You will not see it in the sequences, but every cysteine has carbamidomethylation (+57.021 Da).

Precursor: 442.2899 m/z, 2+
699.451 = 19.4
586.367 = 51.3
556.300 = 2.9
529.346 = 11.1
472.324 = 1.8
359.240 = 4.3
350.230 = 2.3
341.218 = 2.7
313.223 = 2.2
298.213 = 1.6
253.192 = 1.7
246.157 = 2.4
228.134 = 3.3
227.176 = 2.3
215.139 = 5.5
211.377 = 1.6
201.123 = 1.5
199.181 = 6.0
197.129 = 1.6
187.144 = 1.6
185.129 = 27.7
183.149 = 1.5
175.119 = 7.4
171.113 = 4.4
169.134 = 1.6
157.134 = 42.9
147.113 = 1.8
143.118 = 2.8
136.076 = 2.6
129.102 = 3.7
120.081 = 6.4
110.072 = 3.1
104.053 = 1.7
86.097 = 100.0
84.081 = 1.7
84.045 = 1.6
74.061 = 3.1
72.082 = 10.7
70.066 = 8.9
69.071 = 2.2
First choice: ALLGGALLR
Confidence: low, 60%
Could also be: ALGLGALLR (very low, 15%); something unlisted (very low, 25%)
Two adjacent residues could be the other way round.
Neutral mass: 882.565 Da
Peak annotations, assuming the first: 86.097 imm(L/I) | 586.367 y6 | 157.134 a2 | 185.129 b2 | 699.451 y7 | 529.346 y5 | 175.119 y1 | 199.181 LL-CO internal | 171.113 LG internal | 228.134 LGG internal | 143.118 LG-CO internal | 341.218 LLGG internal | 350.230 y7^2 | 227.176 LL internal | 472.324 y4 | 298.213 b3

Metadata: Organism of origin: Cupriavidus necator H16. The sample: strain: H16 (DSM 428); genome: GCA_000009285.2; material: whole cells; setting: chemostat steady state; medium: minimal medium, ammonium limitation (fructose carbon source); dilution rate: 0.20 per hour. Proteolytic enzyme: trypsin. Precursors were fragmented using HCD; instrument: Q Exactive HF.